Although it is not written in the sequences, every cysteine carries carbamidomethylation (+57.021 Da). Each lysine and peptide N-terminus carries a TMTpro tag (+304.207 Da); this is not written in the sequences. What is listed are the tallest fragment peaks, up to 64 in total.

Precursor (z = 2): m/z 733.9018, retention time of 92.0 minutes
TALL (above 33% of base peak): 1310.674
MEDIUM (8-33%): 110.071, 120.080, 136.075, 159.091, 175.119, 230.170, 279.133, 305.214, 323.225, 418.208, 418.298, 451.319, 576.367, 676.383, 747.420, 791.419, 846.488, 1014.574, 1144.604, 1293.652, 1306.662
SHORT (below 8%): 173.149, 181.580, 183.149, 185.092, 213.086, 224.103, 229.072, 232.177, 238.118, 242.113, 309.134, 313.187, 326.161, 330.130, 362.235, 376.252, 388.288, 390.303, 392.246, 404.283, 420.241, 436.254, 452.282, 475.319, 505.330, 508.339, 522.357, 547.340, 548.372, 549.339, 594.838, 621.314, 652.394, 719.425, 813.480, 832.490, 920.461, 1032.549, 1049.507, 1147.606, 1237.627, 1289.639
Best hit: LEEAVWRPY
ID confidence: 0.99
Calculated mass: 1465.7890 Da | Precursor mass error: +0.0 ppm | Matched intensity: 28% | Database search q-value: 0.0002 | Source protein: Runt-related transcription factor 1 (Runx1, Q03347) | Protein's organism: Mus musculus
Peak labels:
- 136.08: imm(Y)
- 159.09: imm(W)
- 279.13: y2
- 305.21: cleaved tag
- 330.13: int(EEA)
- 390.30: a1
- 418.21: y3-NH3
- 418.30: b1
- 547.34: b2
- 594.84: b7++
- 621.31: y4
- 676.38: b3
- 719.43: a4
- 747.42: b4
- 791.42: y6
- 846.49: b5
- 920.46: y7
- 1049.51: y8

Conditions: Sample species: Mus musculus. Conditions of this sample: material: chondrocytes; extract: total protein (unenriched); fraction: 04. Protease used: trypsin. Spectra were acquired on Orbitrap Fusion Lumos.